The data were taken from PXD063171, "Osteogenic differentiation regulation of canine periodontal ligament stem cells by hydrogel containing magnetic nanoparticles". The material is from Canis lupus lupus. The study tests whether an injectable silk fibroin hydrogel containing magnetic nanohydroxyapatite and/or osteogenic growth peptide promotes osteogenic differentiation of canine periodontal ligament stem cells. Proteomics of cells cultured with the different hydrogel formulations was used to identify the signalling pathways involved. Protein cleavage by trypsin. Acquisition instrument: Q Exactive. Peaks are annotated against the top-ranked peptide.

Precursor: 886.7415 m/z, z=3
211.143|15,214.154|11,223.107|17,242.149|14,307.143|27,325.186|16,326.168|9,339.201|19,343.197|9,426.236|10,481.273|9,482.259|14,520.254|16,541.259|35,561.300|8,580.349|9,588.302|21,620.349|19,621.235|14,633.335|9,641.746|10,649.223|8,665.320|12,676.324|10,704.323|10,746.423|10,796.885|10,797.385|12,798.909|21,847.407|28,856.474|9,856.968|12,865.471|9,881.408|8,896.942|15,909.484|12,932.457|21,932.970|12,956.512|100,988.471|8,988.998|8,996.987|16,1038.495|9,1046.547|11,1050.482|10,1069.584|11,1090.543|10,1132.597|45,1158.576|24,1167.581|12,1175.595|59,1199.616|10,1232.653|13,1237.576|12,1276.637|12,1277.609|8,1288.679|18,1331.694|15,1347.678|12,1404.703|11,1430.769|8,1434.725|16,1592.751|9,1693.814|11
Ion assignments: 223.107 -> a2, 307.143 -> y2, 520.254 -> y4, 588.302 -> y9^2, 633.335 -> y5, 649.223 -> b5-17, 746.423 -> y6, 796.885 -> y14^2, 797.385 -> y14^2 M+1, 847.407 -> y15^2, 896.942 -> y16^2, 909.484 -> y7, 932.457 -> y17^2, 988.471 -> y18-17^2, 996.987 -> y18^2, 1046.547 -> y8, 1158.576 -> y9-17, 1175.595 -> y9, 1276.637 -> y10, 1347.678 -> y11, 1404.703 -> y12, 1592.751 -> y14, 1693.814 -> y15
Rank 1: YSDNWEAVTSTGATEHYLINVC[Carbamidomethyl]K 99%
Modified residues: carbamidomethylation on C22
Share of listed intensity explained: 38%
Bonds covered: 15 of 22
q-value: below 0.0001
Protein match: Cation-independent mannose-6-phosphate receptor (IGF2R, B1H0W0)
Protein positions: 1391-1413
Taxon: Canis lupus
Order not shown by the fragments: Y1-W5, S10-T11, N20-V21, C22-K23